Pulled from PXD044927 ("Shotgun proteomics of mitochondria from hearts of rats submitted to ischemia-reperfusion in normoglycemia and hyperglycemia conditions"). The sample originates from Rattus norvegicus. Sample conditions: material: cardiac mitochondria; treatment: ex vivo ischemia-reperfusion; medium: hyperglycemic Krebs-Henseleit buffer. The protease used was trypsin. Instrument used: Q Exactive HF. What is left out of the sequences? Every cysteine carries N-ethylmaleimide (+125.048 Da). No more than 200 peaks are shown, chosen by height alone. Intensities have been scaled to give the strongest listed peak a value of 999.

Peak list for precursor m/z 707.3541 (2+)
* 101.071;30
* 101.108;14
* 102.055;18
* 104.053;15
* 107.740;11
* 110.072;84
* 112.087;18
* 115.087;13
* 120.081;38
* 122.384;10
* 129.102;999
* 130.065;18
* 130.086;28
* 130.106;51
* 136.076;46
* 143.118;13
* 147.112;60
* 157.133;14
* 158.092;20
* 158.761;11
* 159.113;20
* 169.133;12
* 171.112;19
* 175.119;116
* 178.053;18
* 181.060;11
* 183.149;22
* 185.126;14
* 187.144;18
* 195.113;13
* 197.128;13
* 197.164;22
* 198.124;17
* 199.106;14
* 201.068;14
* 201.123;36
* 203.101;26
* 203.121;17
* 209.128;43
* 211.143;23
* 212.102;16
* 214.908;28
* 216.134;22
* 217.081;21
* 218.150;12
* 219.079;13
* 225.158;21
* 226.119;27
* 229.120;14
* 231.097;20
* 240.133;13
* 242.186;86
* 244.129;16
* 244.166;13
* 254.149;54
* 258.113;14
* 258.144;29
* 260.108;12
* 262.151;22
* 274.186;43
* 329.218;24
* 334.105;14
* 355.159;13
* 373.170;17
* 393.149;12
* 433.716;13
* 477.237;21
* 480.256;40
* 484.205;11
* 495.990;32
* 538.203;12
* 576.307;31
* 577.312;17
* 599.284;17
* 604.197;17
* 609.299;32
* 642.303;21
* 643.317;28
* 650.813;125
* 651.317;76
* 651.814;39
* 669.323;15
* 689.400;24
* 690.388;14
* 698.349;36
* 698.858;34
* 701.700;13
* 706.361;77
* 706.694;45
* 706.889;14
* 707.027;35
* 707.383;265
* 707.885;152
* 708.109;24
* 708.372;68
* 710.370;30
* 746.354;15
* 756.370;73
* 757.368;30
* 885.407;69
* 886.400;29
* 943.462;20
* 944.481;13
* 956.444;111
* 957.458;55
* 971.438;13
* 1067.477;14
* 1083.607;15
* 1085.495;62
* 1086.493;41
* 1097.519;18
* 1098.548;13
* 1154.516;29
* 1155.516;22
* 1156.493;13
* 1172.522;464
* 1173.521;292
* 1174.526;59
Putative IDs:
#1 IKSEAEFEFASR	99%
Modifications: none
Elemental formula: C63H96N16O21
Theoretical neutral mass: 1412.6936 Da
Precursor error: +0.0 ppm
Matched intensity: 37%
Backbone bonds with an ion: 10 of 11
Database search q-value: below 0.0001
Identified fragments:
immonium K 101.108
immonium E 102.055
immonium R-NH3 112.087
immonium F 120.081
y1-NH3 158.092
y1 175.119
b2-NH3 225.158
b2 242.186
y2 262.151
b3 329.218
y4 480.256
y5 609.299
y11-NH3²⁺ 642.303
y11²⁺ 650.813
y11²⁺ 13C 651.317
y11²⁺ 13C2 651.814
precursor-H2O²⁺ 698.349
y6 756.370
y6 13C 757.368
y7 885.407
y8 956.444
y9-H2O 1067.477
y9 1085.495
y9 13C 1086.493
y10-H2O 1154.516
y10-H2O 13C 1155.516
y10 1172.522
y10 13C 1173.521
y10 13C2 1174.526